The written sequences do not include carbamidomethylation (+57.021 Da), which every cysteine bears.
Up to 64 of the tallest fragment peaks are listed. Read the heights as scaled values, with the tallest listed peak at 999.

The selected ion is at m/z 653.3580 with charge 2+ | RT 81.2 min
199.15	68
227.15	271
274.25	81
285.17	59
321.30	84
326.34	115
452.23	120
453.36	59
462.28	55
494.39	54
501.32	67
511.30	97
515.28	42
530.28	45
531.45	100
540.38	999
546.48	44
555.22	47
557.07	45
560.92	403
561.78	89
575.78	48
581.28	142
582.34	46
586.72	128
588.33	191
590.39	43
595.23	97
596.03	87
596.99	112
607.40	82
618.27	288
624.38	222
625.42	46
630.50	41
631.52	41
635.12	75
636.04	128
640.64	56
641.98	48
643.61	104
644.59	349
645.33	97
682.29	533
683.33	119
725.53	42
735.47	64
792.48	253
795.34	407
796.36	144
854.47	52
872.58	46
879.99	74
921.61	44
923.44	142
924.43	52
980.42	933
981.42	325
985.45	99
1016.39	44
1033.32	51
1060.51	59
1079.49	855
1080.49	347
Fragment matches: 199.15 [a2] | 227.15 [b2] | 321.30 [y3] | 326.34 [b3] | 452.23 [y4] | 462.28 [y8(2+)] | 494.39 [b5-NH3] | 511.30 [b5] | 531.45 [y10-H2O(2+)] | 540.38 [y10(2+)] | 581.28 [y5] | 582.34 [y5 13C] | 596.99 [y11(2+)] | 607.40 [b6-NH3] | 624.38 [b6] | 625.42 [b6 13C] | 644.59 [prec-H2O(2+)] | 645.33 [prec-NH3(2+)] | 682.29 [y6] | 683.33 [y6 13C] | 725.53 [b7] | 795.34 [y7] | 796.36 [y7 13C] | 854.47 [b8] | 923.44 [y8] | 924.43 [y8 13C] | 980.42 [y9] | 981.42 [y9 13C] | 985.45 [b9] | 1079.49 [y10] | 1080.49 [y10 13C]
Candidate: LLVGQITEMSSK
Match confidence: 0.99
Chemical formula: C56H100N14O19S | Monoisotopic mass: 1304.7010 Da | Precursor error: +0.4 ppm | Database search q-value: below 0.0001 | Residues the ladder does not order: S10-K12

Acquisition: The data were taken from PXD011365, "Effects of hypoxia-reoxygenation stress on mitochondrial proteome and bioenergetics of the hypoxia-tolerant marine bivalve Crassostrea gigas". Origin (species): Magallana gigas. Sample details: material: gill mitochondria; extract: phosphoprotein-enriched mitochondrial proteins. The proteins underwent trypsin digestion. Dissociation method: CID. Fragment m/z values are accurate only to about 0.5.